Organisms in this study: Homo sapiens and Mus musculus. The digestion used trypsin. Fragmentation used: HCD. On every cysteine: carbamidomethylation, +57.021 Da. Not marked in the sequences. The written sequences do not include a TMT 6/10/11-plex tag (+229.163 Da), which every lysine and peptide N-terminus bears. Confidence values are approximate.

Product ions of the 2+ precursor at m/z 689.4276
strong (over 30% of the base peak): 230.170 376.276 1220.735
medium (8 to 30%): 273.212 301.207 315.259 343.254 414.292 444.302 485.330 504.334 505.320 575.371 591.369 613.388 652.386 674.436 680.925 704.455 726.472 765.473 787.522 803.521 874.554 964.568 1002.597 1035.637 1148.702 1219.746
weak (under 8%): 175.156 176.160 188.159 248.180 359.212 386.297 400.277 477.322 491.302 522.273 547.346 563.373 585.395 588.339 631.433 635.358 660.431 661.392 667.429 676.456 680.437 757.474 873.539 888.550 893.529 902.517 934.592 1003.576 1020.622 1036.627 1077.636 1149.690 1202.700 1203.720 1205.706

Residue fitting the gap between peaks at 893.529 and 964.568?
It works out to 71.039, which fits alanine (A) (residue mass 71.037).

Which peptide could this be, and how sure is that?
AIAQLFEK
Probability correct: 0.99
Runners-up: none

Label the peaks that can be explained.
230.170  cleaved tag
273.212  a1
301.207  b1
376.276  y1
386.297  a2
414.292  b2
485.330  b3
505.320  y2
585.395  a4
613.388  b4
635.358  y3-NH3
652.386  y3
726.472  b5
765.473  y4
873.539  b6
893.529  y5
964.568  y6
Likely also present: LTFLVAQK, 2+, precursor 689.45. Ions: b2 444.302, y2 504.334, y3 575.371, b3 591.369, y4 674.436, b4 704.455, y5 787.522, b5 803.521, y6 934.592, y7 1035.637